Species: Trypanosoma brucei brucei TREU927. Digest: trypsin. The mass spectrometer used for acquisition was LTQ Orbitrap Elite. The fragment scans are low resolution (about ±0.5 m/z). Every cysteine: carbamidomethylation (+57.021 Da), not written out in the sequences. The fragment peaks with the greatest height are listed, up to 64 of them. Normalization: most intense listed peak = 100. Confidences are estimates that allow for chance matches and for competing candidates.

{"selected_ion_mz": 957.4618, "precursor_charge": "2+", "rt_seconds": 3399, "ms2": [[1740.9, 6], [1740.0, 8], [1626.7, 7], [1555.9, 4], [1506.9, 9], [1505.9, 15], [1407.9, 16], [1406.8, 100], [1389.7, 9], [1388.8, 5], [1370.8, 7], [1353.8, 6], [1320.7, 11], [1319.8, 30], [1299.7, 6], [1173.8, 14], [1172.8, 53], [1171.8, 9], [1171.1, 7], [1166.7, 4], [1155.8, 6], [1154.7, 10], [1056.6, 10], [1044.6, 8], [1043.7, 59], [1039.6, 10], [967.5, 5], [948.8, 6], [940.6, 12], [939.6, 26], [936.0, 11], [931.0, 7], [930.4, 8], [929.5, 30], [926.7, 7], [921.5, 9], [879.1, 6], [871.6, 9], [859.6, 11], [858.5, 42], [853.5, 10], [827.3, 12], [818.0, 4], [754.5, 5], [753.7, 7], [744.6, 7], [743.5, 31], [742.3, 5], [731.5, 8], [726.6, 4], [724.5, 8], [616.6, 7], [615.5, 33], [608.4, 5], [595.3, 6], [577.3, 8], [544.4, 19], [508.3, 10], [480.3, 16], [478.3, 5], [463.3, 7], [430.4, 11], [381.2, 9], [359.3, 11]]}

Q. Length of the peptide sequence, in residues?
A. 18 residues.

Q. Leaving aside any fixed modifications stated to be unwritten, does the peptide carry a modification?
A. No, nothing to report.

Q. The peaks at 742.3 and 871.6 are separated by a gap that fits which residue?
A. Spacing 129.3 -> glutamate (E), residue mass 129.0.

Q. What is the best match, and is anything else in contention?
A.
* GFGFVSFENADQANAALR	99%

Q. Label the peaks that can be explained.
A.
y13 1406.8
y10 1043.7
y11 1172.8
y8 858.5
y6 615.5
y7 743.5
y12 1319.8
y9 929.5
y5 544.4
a5 480.3
y13 iso1 1407.9
y14 1505.9
y11 iso1 1173.8
y15^2 827.3
y12 iso1 1320.7
y4 430.4
y3 359.3
y8 iso1 859.6
b11-17 or y11-18 1154.7
b5 508.3
b8-18 853.5
b10-17 1039.6
b10 1056.6
y13-17 1389.7
b8 871.6
y14 iso1 1506.9
b11 1171.8
a4 381.2
y10 iso1 1044.6
b7-18 724.5
b17 1740.0
b6-18 577.3
y9 iso1 930.4
y14^2 753.7
b16 1626.7
b13 1370.8
y7 iso1 744.6
y6 iso1 616.6
b17 iso1 1740.9
b12 1299.7
b6 595.3
b13-17 1353.8
y13-18 1388.8
b7 742.3
b9-18 967.5
y7-17 726.6
b15 1555.9
y15-18^2 818.0

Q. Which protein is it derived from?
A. Polyadenylate-binding protein (Tb09.211.0930, Q38E63), residues 344 to 361.